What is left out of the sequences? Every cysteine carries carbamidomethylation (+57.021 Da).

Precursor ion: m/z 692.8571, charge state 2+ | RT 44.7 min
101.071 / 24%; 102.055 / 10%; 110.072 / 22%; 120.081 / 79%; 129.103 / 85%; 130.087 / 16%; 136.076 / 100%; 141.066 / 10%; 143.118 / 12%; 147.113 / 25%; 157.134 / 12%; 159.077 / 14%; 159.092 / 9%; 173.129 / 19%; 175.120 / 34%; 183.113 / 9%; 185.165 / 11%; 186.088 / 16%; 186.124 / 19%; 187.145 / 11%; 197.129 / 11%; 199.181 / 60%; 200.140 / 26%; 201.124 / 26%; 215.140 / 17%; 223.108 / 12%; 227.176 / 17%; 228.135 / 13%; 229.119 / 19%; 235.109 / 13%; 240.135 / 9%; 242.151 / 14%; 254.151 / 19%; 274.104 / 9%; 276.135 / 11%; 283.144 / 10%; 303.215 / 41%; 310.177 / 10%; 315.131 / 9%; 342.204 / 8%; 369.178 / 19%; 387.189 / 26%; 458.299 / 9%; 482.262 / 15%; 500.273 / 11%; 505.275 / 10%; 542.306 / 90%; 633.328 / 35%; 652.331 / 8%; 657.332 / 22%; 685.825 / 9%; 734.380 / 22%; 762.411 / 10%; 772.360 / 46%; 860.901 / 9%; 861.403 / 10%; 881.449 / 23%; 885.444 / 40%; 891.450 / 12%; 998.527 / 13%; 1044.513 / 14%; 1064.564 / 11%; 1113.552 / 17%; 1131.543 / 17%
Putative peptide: GTIDLLDDPAQAR, very high, 99%
Modifications: none
Precursor error: +0.2 ppm
Explained intensity: 30%
Measured neutral mass: 1383.700 Da
Stretches of unproven order: G1-T2, P9-A12
Fragment ions:
y1 +R: 175.120
y5: 542.306
y6 +D: 657.332
y7 +D: 772.360
y8 +L: 885.444
y9 +L: 998.527
y10 +D: 1113.552
b2 +GT: 159.077
b4 +ID: 387.189
b5 +L: 500.273
b2-H2O: 141.066
b3-H2O: 254.151
b4-H2O: 369.178
b5-H2O: 482.262
IDL internal: 342.204
immonium Q: 101.071
Probably co-isolated: LLQADFQQSYFTQSDKR [z=3] - b2 227.176, y2 303.215, y4 505.275, y6 734.380, y7 881.449, y8 1044.513, y9 1131.543

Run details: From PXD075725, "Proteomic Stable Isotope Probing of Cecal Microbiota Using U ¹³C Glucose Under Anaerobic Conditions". Sample conditions: organism: mouse cecal microbiota; treatment: 100% U-13C glucose labelling; medium: deoxygenated M9 medium with 0.3 g/L sodium thioglycolate; setting: anaerobic incubation. Proteins were cut into peptides with trypsin. MS2 spectra: HCD, acquired on Orbitrap Fusion Lumos.